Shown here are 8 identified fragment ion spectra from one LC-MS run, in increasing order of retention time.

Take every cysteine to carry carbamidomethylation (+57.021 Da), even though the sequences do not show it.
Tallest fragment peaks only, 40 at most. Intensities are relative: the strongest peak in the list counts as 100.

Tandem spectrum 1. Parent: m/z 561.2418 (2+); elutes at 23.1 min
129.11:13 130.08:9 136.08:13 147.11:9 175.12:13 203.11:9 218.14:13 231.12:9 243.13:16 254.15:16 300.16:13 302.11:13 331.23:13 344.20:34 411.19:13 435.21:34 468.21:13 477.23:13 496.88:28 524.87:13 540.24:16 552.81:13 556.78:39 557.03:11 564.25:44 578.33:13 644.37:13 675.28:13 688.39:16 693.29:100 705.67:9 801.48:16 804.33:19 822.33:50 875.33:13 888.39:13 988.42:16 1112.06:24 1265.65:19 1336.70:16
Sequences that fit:
  EGLEEEMER: 99%
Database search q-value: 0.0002
Peaks accounted for: 175.12 -> y1, 243.13 -> int(LE), 300.16 -> b3, 411.19 -> b4-H2O, 435.21 -> y3, 468.21 -> y7 2+, 540.24 -> b5-H2O, 564.25 -> y4, 675.28 -> y5-H2O, 693.29 -> y5, 804.33 -> y6-H2O, 822.33 -> y6

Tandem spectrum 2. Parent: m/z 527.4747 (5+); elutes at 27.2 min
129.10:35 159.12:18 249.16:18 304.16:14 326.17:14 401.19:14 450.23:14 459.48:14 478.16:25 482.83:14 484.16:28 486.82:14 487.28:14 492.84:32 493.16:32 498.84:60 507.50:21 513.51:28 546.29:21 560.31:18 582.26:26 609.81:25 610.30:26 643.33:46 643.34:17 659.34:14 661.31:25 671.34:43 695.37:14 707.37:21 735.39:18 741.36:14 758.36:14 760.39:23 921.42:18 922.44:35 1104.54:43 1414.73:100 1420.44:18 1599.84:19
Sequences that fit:
  LSKDQADYISVPVEGPYKPAHYR: 90%
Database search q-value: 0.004
Peaks accounted for: 643.33 -> y5, 643.34 -> b6, 659.34 -> b12 2+, 707.37 -> y12 2+, 758.36 -> b7, 921.42 -> b8, 1104.54 -> b10-NH3, 1599.84 -> y14

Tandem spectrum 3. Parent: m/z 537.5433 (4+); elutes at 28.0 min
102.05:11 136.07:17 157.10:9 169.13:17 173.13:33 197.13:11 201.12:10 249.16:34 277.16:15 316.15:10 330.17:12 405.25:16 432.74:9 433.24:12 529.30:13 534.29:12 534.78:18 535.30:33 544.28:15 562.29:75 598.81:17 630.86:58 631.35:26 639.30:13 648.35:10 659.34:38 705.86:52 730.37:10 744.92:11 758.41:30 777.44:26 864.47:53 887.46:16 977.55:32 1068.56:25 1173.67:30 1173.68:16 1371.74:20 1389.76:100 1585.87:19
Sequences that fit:
  LYGVEPVESPVLSGGKPGPHK: 99%
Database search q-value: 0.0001
Peaks accounted for: 102.05 -> immonium E, 136.07 -> immonium Y, 169.13 -> int(PV-CO), 173.13 -> int(LS-CO), 197.13 -> int(PV), 201.12 -> int(LS), 249.16 -> a2, 277.16 -> b2, 405.25 -> a4, 432.74 -> y9 2+, 433.24 -> b4, 529.30 -> y16 3+, 534.29 -> a5, 535.30 -> y5, 544.28 -> b5-H2O, 562.29 -> b5, 630.86 -> y13 2+, 659.34 -> b6, 744.92 -> y15 2+, 758.41 -> b7, 777.44 -> y8, 864.47 -> y9, 887.46 -> b8, 977.55 -> y10, 1173.67 -> y12, 1371.74 -> y14-H2O, 1389.76 -> y14, 1585.87 -> y16

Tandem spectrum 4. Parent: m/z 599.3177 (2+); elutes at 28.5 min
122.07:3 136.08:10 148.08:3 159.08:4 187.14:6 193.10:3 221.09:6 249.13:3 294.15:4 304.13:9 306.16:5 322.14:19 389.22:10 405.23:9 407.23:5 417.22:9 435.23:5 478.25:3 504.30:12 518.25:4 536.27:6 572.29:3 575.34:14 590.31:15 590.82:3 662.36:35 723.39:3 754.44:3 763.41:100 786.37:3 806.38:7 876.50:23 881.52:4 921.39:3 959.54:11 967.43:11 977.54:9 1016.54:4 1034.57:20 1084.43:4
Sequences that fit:
  YGTITSAVVMR: 99%
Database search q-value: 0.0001
Peaks accounted for: 136.08 -> immonium Y, 159.08 -> int(GT), 193.10 -> a2, 221.09 -> b2, 304.13 -> b3-H2O, 306.16 -> y2, 322.14 -> b3, 405.23 -> y3, 417.22 -> b4-H2O, 504.30 -> y4, 536.27 -> b5, 575.34 -> y5, 590.31 -> prec-H2O 2+, 662.36 -> y6, 763.41 -> y7, 876.50 -> y8, 959.54 -> y9-H2O, 977.54 -> y9, 1016.54 -> y10-H2O, 1034.57 -> y10

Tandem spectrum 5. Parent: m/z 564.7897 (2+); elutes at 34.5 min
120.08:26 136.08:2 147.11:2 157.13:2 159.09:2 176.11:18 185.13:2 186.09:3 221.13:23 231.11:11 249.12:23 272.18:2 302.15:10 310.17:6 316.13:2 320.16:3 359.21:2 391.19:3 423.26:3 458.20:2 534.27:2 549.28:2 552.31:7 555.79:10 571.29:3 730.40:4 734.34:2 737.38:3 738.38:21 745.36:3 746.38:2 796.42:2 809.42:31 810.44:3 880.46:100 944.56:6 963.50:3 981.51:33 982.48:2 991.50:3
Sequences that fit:
  FTAAWELYK: 99%
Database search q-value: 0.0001
Peaks accounted for: 120.08 -> immonium F, 136.08 -> immonium Y, 147.11 -> y1, 159.09 -> immonium W, 221.13 -> a2, 231.11 -> b2-H2O, 249.12 -> b2, 302.15 -> b3-H2O, 310.17 -> y2, 316.13 -> int(WE), 320.16 -> b3, 391.19 -> b4, 423.26 -> y3, 458.20 -> int(AAWE), 552.31 -> y4, 555.79 -> prec-H2O 2+, 738.38 -> y5, 809.42 -> y6, 880.46 -> y7, 963.50 -> y8-H2O, 981.51 -> y8, 982.48 -> b8

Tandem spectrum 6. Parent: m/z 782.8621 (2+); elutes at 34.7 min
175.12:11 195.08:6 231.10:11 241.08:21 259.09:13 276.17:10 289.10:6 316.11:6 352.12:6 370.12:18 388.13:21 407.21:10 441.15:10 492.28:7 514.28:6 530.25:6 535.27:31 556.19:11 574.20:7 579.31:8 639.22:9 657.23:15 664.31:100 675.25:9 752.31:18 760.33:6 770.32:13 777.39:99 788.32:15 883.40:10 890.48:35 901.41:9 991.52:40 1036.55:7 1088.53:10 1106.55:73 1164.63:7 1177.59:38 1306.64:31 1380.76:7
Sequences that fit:
  EEEADTLIEQMTR: 99%
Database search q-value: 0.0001
Peaks accounted for: 175.12 -> y1, 231.10 -> a2, 241.08 -> b2-H2O, 259.09 -> b2, 276.17 -> y2, 316.11 -> int(EAD), 370.12 -> b3-H2O, 388.13 -> b3, 407.21 -> y3, 535.27 -> y4, 556.19 -> b5-H2O, 574.20 -> b5, 657.23 -> b6-H2O, 664.31 -> y5, 675.25 -> b6, 770.32 -> b7-H2O, 777.39 -> y6, 883.40 -> b8-H2O, 890.48 -> y7, 901.41 -> b8, 991.52 -> y8, 1088.53 -> y9-H2O, 1106.55 -> y9, 1177.59 -> y10, 1306.64 -> y11
Likely co-fragmented peptide: GCALQCAILSPTFK [z=2] - 289.10 -> b3, 492.28 -> y4, 579.31 -> y5, 1036.55 -> y9

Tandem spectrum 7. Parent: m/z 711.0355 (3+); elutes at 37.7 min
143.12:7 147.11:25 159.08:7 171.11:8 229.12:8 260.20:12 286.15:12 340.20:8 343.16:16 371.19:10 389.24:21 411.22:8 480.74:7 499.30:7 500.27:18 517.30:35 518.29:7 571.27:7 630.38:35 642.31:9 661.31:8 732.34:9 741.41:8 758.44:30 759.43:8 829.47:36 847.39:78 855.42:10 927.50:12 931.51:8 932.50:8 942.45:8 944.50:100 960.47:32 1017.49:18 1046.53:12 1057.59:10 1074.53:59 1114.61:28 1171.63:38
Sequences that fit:
  APLESYADIGGLDAQIQEIK: 99%
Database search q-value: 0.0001
Peaks accounted for: 147.11 -> y1, 229.12 -> int(DI), 260.20 -> y2, 343.16 -> int(DIGG), 371.19 -> int(IQE), 389.24 -> y3, 411.22 -> b4, 499.30 -> y4-H2O, 500.27 -> y4-NH3, 517.30 -> y4, 630.38 -> y5, 661.31 -> b6, 741.41 -> y6-NH3, 758.44 -> y6, 829.47 -> y7, 847.39 -> b8, 942.45 -> b9-H2O, 944.50 -> y8, 960.47 -> b9, 1017.49 -> b10, 1057.59 -> y9, 1074.53 -> b11, 1114.61 -> y10, 1171.63 -> y11

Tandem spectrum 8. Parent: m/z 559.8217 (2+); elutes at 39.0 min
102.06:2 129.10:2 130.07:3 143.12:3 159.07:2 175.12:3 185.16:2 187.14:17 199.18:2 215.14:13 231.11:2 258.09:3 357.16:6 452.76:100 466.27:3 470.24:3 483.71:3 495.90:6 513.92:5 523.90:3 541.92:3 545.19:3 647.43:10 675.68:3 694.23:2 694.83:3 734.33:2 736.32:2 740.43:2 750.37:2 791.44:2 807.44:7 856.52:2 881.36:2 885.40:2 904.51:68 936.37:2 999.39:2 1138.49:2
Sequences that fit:
  TLPCVILFR: 95%
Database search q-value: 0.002
Peaks accounted for: 175.12 -> y1, 187.14 -> a2, 215.14 -> b2, 258.09 -> int(PC), 452.76 -> y7 2+, 647.43 -> y5, 807.44 -> y6, 904.51 -> y7

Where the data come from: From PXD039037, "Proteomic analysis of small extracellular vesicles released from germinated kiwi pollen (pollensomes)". The sample analysed here came from Actinidia chinensis. Recorded for this sample: material: extracellular vesicles from pollen; treatment: germinated pollen; medium: germination medium (10% sucrose, boric acid, calcium nitrate). Peptides were generated by digestion with trypsin. Source instrument: TripleTOF 6600.